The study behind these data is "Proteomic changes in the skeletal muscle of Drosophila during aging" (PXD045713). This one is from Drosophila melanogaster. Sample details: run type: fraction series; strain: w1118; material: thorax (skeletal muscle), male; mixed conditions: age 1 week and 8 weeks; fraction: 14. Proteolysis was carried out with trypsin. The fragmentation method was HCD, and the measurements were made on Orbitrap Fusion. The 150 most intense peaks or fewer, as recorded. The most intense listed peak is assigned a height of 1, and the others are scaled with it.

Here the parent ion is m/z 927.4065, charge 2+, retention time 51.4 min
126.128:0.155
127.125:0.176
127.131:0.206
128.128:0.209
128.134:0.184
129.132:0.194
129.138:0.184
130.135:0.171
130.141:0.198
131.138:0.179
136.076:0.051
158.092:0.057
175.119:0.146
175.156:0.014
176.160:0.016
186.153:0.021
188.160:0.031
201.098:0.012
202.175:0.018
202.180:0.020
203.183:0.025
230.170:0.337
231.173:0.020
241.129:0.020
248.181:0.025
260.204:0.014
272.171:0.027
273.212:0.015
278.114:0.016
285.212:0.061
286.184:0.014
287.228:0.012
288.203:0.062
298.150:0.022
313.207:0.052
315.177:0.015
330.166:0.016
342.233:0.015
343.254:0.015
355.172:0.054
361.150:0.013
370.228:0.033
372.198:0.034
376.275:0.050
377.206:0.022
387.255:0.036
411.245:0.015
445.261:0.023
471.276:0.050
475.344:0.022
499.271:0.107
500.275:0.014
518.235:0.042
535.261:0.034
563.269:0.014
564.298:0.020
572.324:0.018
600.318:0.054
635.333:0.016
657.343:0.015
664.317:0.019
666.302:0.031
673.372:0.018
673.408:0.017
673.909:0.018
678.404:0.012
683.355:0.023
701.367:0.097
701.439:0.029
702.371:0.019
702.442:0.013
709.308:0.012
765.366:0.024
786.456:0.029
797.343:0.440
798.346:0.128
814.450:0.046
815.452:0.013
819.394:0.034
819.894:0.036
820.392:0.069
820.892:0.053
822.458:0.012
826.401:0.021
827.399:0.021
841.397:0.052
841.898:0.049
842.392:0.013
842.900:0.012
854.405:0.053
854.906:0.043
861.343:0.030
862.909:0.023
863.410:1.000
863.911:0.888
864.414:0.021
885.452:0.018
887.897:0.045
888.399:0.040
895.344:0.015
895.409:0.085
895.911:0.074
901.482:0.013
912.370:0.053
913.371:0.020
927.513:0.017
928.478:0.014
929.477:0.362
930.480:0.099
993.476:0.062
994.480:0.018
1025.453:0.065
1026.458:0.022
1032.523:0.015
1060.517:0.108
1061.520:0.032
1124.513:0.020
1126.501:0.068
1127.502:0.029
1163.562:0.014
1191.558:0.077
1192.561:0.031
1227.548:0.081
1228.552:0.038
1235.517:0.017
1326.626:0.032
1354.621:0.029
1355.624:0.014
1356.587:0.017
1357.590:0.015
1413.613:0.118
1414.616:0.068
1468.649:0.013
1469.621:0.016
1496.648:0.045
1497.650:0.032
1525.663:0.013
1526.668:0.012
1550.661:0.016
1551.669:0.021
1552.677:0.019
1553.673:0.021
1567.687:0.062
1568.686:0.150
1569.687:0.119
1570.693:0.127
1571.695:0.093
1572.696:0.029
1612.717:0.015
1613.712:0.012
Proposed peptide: [TMT6plex]-M[Oxidation]GETTIDMM[Oxidation]YGGMR - 70% / [TMT6plex]-M[Oxidation]GETTIDMMYGGM[Oxidation]R - 15% / [TMT6plex]-M[Oxidation]GETTIDM[Oxidation]MYGGMR - 5%
Peak identities, taking the likeliest candidate: y1 175.119, y7 861.343, b1 377.206, b3 563.269, b4 664.317, b5 765.366, b7 993.476, b8 1124.513, y1-NH3 158.092, y6-CH4SO 666.302, y7-CH4SO 797.343, y8-CH4SO 912.370, y9-CH4SO 1025.453, y10-CH4SO 1126.501, y11-CH4SO 1227.548, y12-CH4SO 1356.587, y13-CH4SO 1413.613, b2-CH4SO 370.228, b3-CH4SO 499.271, b4-CH4SO 600.318, b5-CH4SO 701.367, b6-CH4SO 814.450, b7-CH4SO 929.477, b8-CH4SO 1060.517, p-CH4SO^2+ 895.409, immonium Y 136.076, tag ion 230.170, reporter 126.128, reporter 127.125, reporter 127.131, reporter 128.128, reporter 128.134, reporter 129.132, reporter 129.138, reporter 130.135, reporter 130.141, reporter 131.138, tag ion iso1 231.173, b3-CH4SO iso1 500.275, b5-CH4SO iso1 702.371, y7-CH4SO iso1 798.346, b6-CH4SO iso1 815.452, p-CH4SO^2+ iso1 895.911, y8-CH4SO iso1 913.371, b7-CH4SO iso1 930.480, b7 iso1 994.480, y9-CH4SO iso1 1026.458, b8-CH4SO iso1 1061.520, y10-CH4SO iso1 1127.502, y11-CH4SO iso1 1228.552, y12-CH4SO iso1 1357.590, y13-CH4SO iso1 1414.616